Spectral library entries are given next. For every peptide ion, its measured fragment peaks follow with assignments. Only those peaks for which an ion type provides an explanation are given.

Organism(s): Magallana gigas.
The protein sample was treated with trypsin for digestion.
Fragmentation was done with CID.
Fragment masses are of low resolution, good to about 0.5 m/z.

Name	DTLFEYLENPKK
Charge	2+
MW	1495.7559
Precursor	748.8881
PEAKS
(312.21 21) b3-H2O
(330.08 10) b3
(372.35 25) y3
(468.37 7) y4-H2O
(469.41 16) y4-NH3
(477.20 7) b4
(486.37 69) y4
(487.33 9) y4 13C
(584.59 55) y9^2+
(588.32 12) b5-H2O
(597.39 10) y5-H2O
(606.33 11) b5
(615.43 51) y5
(616.39 8) y5 13C
(641.15 58) y10^2+
(691.68 83) y11^2+
(728.44 61) y6
(769.39 15) b6
(864.41 19) b7-H2O
(865.51 7) b7-H2O 13C
(882.45 24) b7
(883.51 9) b7 13C
(891.55 100) y7
(892.55 32) y7 13C
(993.48 17) b8-H2O
(994.32 8) b8-H2O 13C
(1002.58 12) y8-H2O
(1011.45 29) b8
(1012.35 10) b8 13C
(1020.60 98) y8
(1021.60 34) y8 13C
(1108.48 13) b9-NH3
(1167.64 68) y9
(1168.63 33) y9 13C
(1280.59 7) y10
//
Probability correct: 0.99

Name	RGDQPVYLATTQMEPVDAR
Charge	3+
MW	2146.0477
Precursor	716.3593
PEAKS
(246.13 8) y2
(500.85 6) b9^2+
(557.39 64) y5
(609.81 7) y11^2+
(657.12 8) b12-H2O^2+
(665.85 39) b12^2+
(686.46 39) y6
(731.44 33) b13^2+
(787.05 19) b14-H2O^2+
(795.87 100) b14^2+
(816.44 7) b7
(817.45 33) y7
(893.81 19) b16^2+
(929.41 6) b8
(945.41 16) y8
(951.46 23) b17^2+
(986.93 22) b18^2+ or y18-H2O^2+
//
Probability correct: 0.99

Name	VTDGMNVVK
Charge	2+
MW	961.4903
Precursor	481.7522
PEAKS
(147.15 2) y1
(173.17 7) a2
(201.09 15) b2
(246.35 2) y2
(298.22 3) b3-H2O
(432.34 4) y8^2+
(459.35 6) y4
(472.96 41) prec-H2O^2+
(590.43 2) y5
(647.42 11) y6
(717.28 2) b7
(762.40 100) y7
(763.43 8) y7 13C
(799.31 3) b8-NH3
(816.36 8) b8
(817.42 1) b8 13C
(863.45 13) y8
(864.52 2) y8 13C
//
Probability correct: 0.99

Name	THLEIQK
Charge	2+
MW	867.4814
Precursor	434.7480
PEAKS
(147.17 4) y1
(221.21 5) b2-H2O
(239.17 57) b2
(258.24 3) y2-NH3
(275.19 2) y2
(352.29 15) b3
(384.41 38) y6^2+
(388.27 7) y3
(389.37 3) y3 13C
(425.65 43) prec-H2O^2+
(481.30 9) b4
(499.27 2) y4-H2O
(517.35 16) y4
(518.36 2) y4 13C
(594.38 8) b5
(595.36 1) b5 13C
(630.43 100) y5
(631.52 10) y5 13C
(722.38 16) b6
(723.43 4) b6 13C
//
Probability correct: 0.99